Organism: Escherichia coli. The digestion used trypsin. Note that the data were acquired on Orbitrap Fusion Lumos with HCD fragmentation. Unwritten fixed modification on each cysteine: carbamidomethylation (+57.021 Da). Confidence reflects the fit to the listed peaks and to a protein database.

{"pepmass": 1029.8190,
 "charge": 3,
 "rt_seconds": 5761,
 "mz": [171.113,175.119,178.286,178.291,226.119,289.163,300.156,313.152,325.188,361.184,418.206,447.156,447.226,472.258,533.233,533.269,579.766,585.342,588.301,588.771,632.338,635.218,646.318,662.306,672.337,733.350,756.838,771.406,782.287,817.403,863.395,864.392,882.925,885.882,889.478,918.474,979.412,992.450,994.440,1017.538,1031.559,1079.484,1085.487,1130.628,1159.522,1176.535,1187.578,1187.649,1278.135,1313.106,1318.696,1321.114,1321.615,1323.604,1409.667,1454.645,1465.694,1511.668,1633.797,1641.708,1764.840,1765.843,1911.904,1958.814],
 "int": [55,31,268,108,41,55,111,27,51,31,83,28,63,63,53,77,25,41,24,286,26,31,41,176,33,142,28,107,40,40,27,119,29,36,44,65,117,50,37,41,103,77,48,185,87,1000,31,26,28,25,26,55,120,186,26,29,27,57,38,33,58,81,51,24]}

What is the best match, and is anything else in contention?
GLEFPQVFIVGMEEGMFPSQMSLDEGGR
Probability correct: 0.99
Other candidates: none in contention

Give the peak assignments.
171.113 b2, 175.119 y1, 226.119 int PQ, 289.163 y3, 300.156 b3, 313.152 int PSQ, 325.188 int PQV, 418.206 y4, 447.156 int GMEE, 447.226 b4, 472.258 int FPQV, 533.233 y5, 579.766 y11-H2O++, 585.342 int PQVFI, 588.771 y11++, 646.318 y6, 662.306 y12++, 672.337 b6, 733.350 y7, 771.406 b7, 864.392 y8, 918.474 b8, 979.412 y18++, 992.450 y9, 1031.559 b9, 1079.484 y10, 1085.487 y20++, 1130.628 b10, 1176.535 y11, 1187.649 b11, 1318.696 b12, 1321.114 y24++, 1321.615 y24++ M+1, 1323.604 y12, 1454.645 y13, 1511.668 y14, 1633.797 b15, 1764.840 b16, 1765.843 b16 M+1, 1911.904 b17

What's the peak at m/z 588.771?
The identity of the m/z 588.771 peak is y11++: the last 11 residues (PSQMSLDEGGR), charge 2+.

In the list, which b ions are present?
b2, b3, b4, b6, b7, b8, b9, b10, b11, b12, b15, b16 and b17.